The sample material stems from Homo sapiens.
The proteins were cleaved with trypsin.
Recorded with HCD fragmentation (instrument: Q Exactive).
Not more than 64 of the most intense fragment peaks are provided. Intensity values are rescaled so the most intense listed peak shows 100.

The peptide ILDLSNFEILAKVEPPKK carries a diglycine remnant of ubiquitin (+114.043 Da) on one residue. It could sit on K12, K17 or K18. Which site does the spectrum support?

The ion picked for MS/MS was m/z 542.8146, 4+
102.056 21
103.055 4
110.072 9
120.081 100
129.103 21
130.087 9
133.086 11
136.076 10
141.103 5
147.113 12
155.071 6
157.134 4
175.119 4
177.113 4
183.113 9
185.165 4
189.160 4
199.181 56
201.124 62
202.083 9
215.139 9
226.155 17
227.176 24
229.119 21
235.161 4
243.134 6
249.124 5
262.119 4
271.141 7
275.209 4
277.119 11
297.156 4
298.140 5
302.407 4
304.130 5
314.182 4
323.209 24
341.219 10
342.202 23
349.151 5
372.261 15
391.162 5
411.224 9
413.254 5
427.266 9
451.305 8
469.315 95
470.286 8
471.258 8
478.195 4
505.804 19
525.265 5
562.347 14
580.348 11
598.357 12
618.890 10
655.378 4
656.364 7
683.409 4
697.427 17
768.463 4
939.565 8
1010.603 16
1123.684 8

K12 is the modified position, so the peptide reads ILDLSNFEILAK[+114.0429]VEPPKK. A modification at K12 accounts for y3 at 372.261, y4 at 469.315 and y6 at 697.427, whereas one at K17 does not. Putting the modification on K12 matches y3 at 372.261, y4 at 469.315 and y6 at 697.427; putting it on K18 does not.

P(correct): 99%
Peak annotations: imm. E at 102.056, imm. F at 120.081, y1-H2O at 129.103, y1-NH3 at 130.087, y1 at 147.113, internal LS-H2O at 183.113, a2 at 199.181, internal LS at 201.124, internal SN at 202.083, internal EI-CO at 215.139, internal PK at 226.155, b2 at 227.176, internal LD at 229.119, y4²⁺ at 235.161, internal EI at 243.134, internal FE-CO at 249.124, internal NF at 262.119, y2 at 275.209, internal FE at 277.119, internal AK[+114.0429] at 314.182, internal PPK at 323.209, b3 at 342.202, internal SNF at 349.151, y3 at 372.261, internal NFE at 391.162, internal AK[+114.0429]V at 413.254, internal LAK[+114.0429] at 427.266, y4-H2O at 451.305, y4 at 469.315, y7²⁺ at 470.286, internal K[+114.0429]VE at 471.258, internal SNFE at 478.195, y8²⁺ at 505.804, y9²⁺ at 562.347, y5-H2O at 580.348, y5 at 598.357, y10²⁺ at 618.890, b6 at 656.364, y11²⁺ at 683.409, y6 at 697.427, y7 at 939.565, y8 at 1010.603, y9 at 1123.684